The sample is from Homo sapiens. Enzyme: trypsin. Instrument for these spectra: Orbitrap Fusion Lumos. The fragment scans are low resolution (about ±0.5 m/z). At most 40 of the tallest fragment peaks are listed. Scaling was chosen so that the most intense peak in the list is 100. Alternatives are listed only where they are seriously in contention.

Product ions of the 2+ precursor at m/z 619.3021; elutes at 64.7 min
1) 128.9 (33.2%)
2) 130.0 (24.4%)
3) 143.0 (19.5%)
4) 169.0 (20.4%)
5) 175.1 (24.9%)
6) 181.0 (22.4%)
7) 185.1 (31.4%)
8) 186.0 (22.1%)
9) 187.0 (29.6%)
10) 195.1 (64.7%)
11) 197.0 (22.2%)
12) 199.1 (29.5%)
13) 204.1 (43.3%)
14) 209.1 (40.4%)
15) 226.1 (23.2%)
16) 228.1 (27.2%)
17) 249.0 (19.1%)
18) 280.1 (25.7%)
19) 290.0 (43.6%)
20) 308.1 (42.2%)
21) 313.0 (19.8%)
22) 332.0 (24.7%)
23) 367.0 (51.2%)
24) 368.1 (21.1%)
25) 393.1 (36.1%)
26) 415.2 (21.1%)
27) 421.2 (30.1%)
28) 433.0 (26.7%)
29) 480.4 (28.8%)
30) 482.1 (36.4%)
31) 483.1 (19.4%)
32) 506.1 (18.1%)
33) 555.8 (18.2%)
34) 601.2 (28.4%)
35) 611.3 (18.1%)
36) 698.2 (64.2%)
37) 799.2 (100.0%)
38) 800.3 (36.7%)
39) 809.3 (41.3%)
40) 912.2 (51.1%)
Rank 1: EPVLTSEDYGK
Confidence: firm
PTMs: none; Mass error: +1.8 ppm; Matched intensity: 44%; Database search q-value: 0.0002; Source protein: Spectrin alpha chain, erythrocytic 1 (SPTA1, P02549); Precursor neutral mass: 1236.590 Da; Residues the ladder does not order: E1-P2, S6-E7, G10-K11
Peak labels:
204.1 → y2+
367.0 → y3+
482.1 → y4+
698.2 → y6+
799.2 → y7+
912.2 → y8+
506.1 → y9++
128.9 → y1-H2O+
187.0 → y2-NH3+
209.1 → b2-H2O+
308.1 → b3-H2O+
199.1 → a2+
800.3 → y7+ isotope